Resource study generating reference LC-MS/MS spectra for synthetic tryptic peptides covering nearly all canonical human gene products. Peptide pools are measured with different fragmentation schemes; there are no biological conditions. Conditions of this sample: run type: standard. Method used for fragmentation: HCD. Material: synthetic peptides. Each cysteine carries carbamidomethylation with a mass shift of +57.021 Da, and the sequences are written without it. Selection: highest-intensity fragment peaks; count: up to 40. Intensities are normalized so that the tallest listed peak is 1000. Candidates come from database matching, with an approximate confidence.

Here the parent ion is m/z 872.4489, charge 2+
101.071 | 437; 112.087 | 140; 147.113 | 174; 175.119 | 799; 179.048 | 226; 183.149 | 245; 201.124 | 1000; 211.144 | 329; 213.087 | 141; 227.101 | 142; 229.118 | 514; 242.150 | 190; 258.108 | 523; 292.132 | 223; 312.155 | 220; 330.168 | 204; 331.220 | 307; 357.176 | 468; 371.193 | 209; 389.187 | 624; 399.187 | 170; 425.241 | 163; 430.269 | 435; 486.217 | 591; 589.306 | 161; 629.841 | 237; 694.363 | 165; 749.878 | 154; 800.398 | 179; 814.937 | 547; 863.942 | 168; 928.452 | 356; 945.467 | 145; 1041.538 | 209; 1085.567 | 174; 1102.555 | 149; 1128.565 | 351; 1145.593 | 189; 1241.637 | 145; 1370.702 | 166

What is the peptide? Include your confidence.
DLQELSIQVEEERR
Confidence in the match: 99%

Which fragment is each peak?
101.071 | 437 imm. Q; 112.087 | 140 imm. R-NH3; 147.113 | 174 unknown; 175.119 | 799 y1; 179.048 | 226 unknown; 183.149 | 245 unknown; 201.124 | 1000 a2; 211.144 | 329 unknown; 213.087 | 141 unknown; 227.101 | 142 unknown; 229.118 | 514 b2; 242.150 | 190 internal-LQ; 258.108 | 523 internal-QE; 292.132 | 223 unknown; 312.155 | 220 internal-ELS-H2O; 330.168 | 204 internal-ELS; 331.220 | 307 y2; 357.176 | 468 b3; 371.193 | 209 internal-LQE; 389.187 | 624 unknown; 399.187 | 170 unknown; 425.241 | 163 unknown; 430.269 | 435 unknown; 486.217 | 591 b4; 589.306 | 161 y4; 629.841 | 237 y10^2; 694.363 | 165 y11^2; 749.878 | 154 y12-NH3^2; 800.398 | 179 unknown; 814.937 | 547 y13^2; 863.942 | 168 parent-NH3^2; 928.452 | 356 y7-NH3; 945.467 | 145 y7; 1041.538 | 209 y8-NH3; 1085.567 | 174 unknown; 1102.555 | 149 unknown; 1128.565 | 351 y9-NH3; 1145.593 | 189 y9; 1241.637 | 145 unknown; 1370.702 | 166 y11-NH3

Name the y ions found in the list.
y1, y2, y4, y7, y9, y10, y11 and y13.

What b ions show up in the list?
b2, b3 and b4.

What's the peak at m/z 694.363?
The ion y11^2 accounts for m/z 694.363: the last 11 residues (ELSIQVEEERR), charge 2+.